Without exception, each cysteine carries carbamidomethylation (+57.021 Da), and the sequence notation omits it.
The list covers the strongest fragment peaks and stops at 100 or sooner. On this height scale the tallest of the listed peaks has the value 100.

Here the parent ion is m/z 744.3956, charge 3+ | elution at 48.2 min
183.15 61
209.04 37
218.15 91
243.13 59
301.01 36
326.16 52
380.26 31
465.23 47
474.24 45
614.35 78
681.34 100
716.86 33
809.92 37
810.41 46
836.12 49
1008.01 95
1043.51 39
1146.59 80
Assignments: 218.15 is y2 +AK | 614.35 is y6 | 474.24 is b8^2+ | 681.34 is b12^2+ | 716.86 is b13^2+ +A | 465.23 is b8-H2O^2+ | 1043.51 is b9-NH3
Suggested sequence: RRDEFAATITAEAGKPIADAK
How sure: highly likely
Calculated mass: 2230.1706 Da; Share of listed intensity explained: 43%; Cleavages seen: 5 of 20; Protein: NAD-dependent aldehyde dehydrogenase (NITMOv2_4299, A0A0K2GIB6); Location: 78-98; Species: Nitrospira moscoviensis; Residues the ladder does not order: R1-T8, I9-E12, G14-K15, P16-D19, A20-K21

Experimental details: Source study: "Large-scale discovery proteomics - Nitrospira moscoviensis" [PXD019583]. Species sampled: Nitrospira moscoviensis. Sample details: run type: fraction series; strain: M-1; genome: NZ_CP011801.1; material: cells; medium: NOB mineral salts medium with nitrite; setting: membrane bioreactor, steady state; extract: soluble protein fraction, high pH reversed-phase fractionated; fraction: high pH fraction 8. The proteins underwent trypsin digestion. These spectra were measured on Q Exactive.